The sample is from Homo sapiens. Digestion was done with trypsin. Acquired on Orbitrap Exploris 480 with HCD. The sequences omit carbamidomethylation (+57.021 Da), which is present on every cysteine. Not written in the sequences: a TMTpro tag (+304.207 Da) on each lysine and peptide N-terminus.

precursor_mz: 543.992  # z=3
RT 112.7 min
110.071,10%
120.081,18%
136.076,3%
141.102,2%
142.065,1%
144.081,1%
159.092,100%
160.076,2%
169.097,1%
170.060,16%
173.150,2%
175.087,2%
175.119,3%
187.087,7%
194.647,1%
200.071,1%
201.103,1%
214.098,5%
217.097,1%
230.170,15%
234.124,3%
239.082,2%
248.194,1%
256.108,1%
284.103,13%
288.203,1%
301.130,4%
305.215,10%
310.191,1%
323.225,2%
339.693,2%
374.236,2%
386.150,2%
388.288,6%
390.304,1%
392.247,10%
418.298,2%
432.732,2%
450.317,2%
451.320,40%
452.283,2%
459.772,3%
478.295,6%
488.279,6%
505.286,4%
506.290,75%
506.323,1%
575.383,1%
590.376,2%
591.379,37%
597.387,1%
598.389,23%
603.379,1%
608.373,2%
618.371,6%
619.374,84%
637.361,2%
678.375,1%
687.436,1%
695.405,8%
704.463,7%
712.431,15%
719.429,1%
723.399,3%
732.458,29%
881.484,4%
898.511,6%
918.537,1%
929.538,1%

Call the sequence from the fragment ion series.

Precursor record: m/z 543.992 | charge 3+ | neutral mass 1628.954 Da.

Reading from the C-terminal end, the y series starts at water plus a proton (19.018):
y1 451.320: +432.302 = K(+304.21)
y2 598.389: +147.069 = F
y3 712.431: +114.042 = N
y4 898.511: +186.080 = W
What remains between the final y ion and the whole peptide (MH+)? 731.45 = a stretch of undetermined residues

b series, N-terminal residue first, counted from a proton (1.007):
b1 392.247: +391.240 = S with the terminal +304.21
b2 506.290: +114.043 = N
b3 619.374: +113.084 = L/I
b4 732.458: +113.084 = L/I
b5 918.537: +186.079 = W
Last b ion to MH+ minus water: 693.41 = a stretch of undetermined residues

The matched peptide is SNLIWNFK, calculated mass 1628.954 Da. The steps do not tell L from I, so the letters chosen there are not shown by the ladders.

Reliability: confident, 99%
Explained peaks:
m/z 159.092: Imm-W
m/z 619.374: b3
m/z 506.290: b2
m/z 451.320: y1
m/z 591.379: a3
m/z 732.458: b4
m/z 598.389: y2
m/z 120.081: Imm-F
m/z 712.431: y3
m/z 305.215: whole tag
m/z 392.247: b1
m/z 695.405: y3-NH3
m/z 704.463: a4
m/z 898.511: y4
m/z 478.295: a2
m/z 488.279: b2-H2O
m/z 301.130: WN internal
m/z 881.484: y4-NH3
m/z 918.537: b5